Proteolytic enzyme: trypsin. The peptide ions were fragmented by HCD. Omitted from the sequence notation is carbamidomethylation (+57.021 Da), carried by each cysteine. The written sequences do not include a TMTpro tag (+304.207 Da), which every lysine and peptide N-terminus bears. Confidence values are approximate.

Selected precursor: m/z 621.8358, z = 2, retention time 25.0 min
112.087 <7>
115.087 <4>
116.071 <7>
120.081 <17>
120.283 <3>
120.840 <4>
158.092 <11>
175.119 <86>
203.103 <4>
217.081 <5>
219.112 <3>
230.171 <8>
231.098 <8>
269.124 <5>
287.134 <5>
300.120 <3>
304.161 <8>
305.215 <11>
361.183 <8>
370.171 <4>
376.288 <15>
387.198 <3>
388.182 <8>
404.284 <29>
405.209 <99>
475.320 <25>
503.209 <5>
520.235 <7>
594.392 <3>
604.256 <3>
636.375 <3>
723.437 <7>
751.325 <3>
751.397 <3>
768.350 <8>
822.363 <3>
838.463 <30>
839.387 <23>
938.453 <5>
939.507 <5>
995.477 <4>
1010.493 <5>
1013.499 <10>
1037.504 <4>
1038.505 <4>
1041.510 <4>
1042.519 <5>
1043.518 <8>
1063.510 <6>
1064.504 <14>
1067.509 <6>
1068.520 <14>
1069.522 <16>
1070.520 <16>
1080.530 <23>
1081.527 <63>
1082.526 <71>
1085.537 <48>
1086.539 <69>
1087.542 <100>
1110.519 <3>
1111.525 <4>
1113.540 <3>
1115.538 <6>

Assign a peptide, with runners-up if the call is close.
VAFTDTER
Assignment confidence: 0.99

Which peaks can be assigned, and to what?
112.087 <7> imm. R-NH3
115.087 <4> ?
116.071 <7> ?
120.081 <17> imm. F
120.283 <3> ?
120.840 <4> ?
158.092 <11> y1-NH3
175.119 <86> y1
203.103 <4> int(TE-CO)
217.081 <5> int(TD)
219.112 <3> int(AF)
230.171 <8> ?
231.098 <8> int(TE)
269.124 <5> ?
287.134 <5> y2-NH3
300.120 <3> ?
304.161 <8> y2
305.215 <11> whole tag
361.183 <8> ?
370.171 <4> ?
376.288 <15> a1
387.198 <3> y3-H2O
388.182 <8> y3-NH3
404.284 <29> b1
405.209 <99> y3
475.320 <25> b2
503.209 <5> y4-NH3
520.235 <7> y4
594.392 <3> a3
604.256 <3> y5-NH3
636.375 <3> ?
723.437 <7> b4
751.325 <3> y6-NH3
751.397 <3> ?
768.350 <8> y6
822.363 <3> y7-NH3
838.463 <30> b5
839.387 <23> y7
938.453 <5> ?
939.507 <5> b6
995.477 <4> ?
1010.493 <5> ?
1013.499 <10> ?
1037.504 <4> ?
1038.505 <4> ?
1041.510 <4> ?
1042.519 <5> ?
1043.518 <8> ?
1063.510 <6> ?
1064.504 <14> ?
1067.509 <6> ?
1068.520 <14> ?
1069.522 <16> ?
1070.520 <16> ?
1080.530 <23> ?
1081.527 <63> ?
1082.526 <71> ?
1085.537 <48> ?
1086.539 <69> ?
1087.542 <100> ?
1110.519 <3> ?
1111.525 <4> ?
1113.540 <3> ?
1115.538 <6> ?

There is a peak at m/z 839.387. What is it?
m/z 839.387 is due to y7, that is, the last 7 residues (AFTDTER), charge 1+.

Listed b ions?
b1, b2, b4, b5 and b6.

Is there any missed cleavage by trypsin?
None.

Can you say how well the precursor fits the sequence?
Calculation gives m/z 621.8361, hence an error of -0.5 ppm.